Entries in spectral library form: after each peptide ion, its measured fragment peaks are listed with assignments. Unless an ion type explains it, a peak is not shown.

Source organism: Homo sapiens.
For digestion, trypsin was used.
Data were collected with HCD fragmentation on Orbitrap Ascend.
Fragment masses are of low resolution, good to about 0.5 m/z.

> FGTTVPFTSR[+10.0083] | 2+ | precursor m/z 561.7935
(177.2 3%) a2; (185.1 10%) y1; (187.1 8%) b2-H2O; (288.2 4%) b3-H2O;
(389.1 7%) b4-H2O; (478.3 3%) a5; (520.3 3%) y4; (599.3 10%) y5-H2O;
(617.4 100%) y5; (618.5 4%) y5 isotope; (716.5 15%) y6; (817.5 17%) y7;
(851.5 3%) b8; (918.5 5%) y8; (975.6 7%) y9
Confidence in the match: 99%

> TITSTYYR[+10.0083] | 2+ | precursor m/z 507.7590
(136.1 3%) immonium Y; (185.2 8%) y1; (187.2 65%) a2; (215.1 9%) b2;
(330.2 4%) y2-H2O; (348.2 3%) y2; (493.3 3%) y3-H2O; (498.8 4%) prec-H2O++;
(511.3 5%) y3; (612.3 8%) y4; (613.4 2%) y4 isotope; (681.4 5%) y5-H2O;
(699.4 18%) y5; (782.4 7%) y6-H2O; (800.5 100%) y6; (801.5 6%) y6 isotope;
(802.4 7%) a7
Confidence in the match: 99%

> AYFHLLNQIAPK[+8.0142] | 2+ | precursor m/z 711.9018
(136.1 24%) immonium Y; (155.1 22%) y1; (207.1 29%) a2; (234.1 24%) y2-H2O;
(252.1 100%) y2; (323.2 38%) y3; (364.2 6%) b3-H2O; (436.3 9%) y4;
(491.2 22%) a4; (494.2 16%) b8++; (519.2 42%) b4; (520.2 6%) b4 isotope;
(521.3 54%) y9++; (546.4 7%) y5-H2O; (594.9 26%) y10++; (604.4 23%) a5;
(632.3 52%) b5; (676.3 6%) y11++; (678.4 22%) y6; (717.4 5%) a6;
(745.4 29%) b6; (791.6 58%) y7; (859.5 21%) b7; (904.6 65%) y8;
(970.5 9%) b8-NH3; (987.5 58%) b8; (988.5 8%) b8 isotope; (1041.7 37%) y9;
(1072.6 5%) a9; (1100.6 26%) b9; (1154.6 6%) b10-NH3; (1171.7 35%) b10;
(1188.7 11%) y10
Confidence in the match: 99%

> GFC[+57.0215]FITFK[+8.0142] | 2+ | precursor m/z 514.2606
(120.1 92%) immonium F; (137.1 16%) y1-H2O; (155.2 18%) y1; (177.1 96%) a2;
(205.1 10%) b2; (284.2 6%) y2-H2O; (302.2 25%) y2; (337.1 2%) a3;
(365.1 12%) b3; (385.2 3%) y3-H2O; (403.2 62%) y3; (404.2 2%) y3 isotope;
(412.2 11%) y6++; (485.8 4%) y7++; (498.4 3%) y4-H2O; (516.4 32%) y4;
(645.4 3%) y5-H2O; (663.4 56%) y5; (664.2 4%) y5 isotope; (805.5 4%) y6-H2O;
(806.4 5%) y6-NH3; (823.6 100%) y6
Confidence in the match: 99%

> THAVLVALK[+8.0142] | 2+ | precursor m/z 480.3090
(137.1 51%) y1-H2O; (155.1 62%) y1; (211.0 16%) a2; (239.1 85%) b2;
(251.1 14%) y2-NH3; (268.2 25%) y2; (310.1 43%) b3; (339.2 27%) y3;
(409.2 34%) b4; (429.7 58%) y8++; (438.3 14%) y4; (522.3 41%) b5;
(551.4 21%) y5; (593.4 12%) a6; (621.4 48%) b6; (650.5 31%) y6;
(692.4 25%) b7; (721.6 100%) y7
Confidence in the match: 99%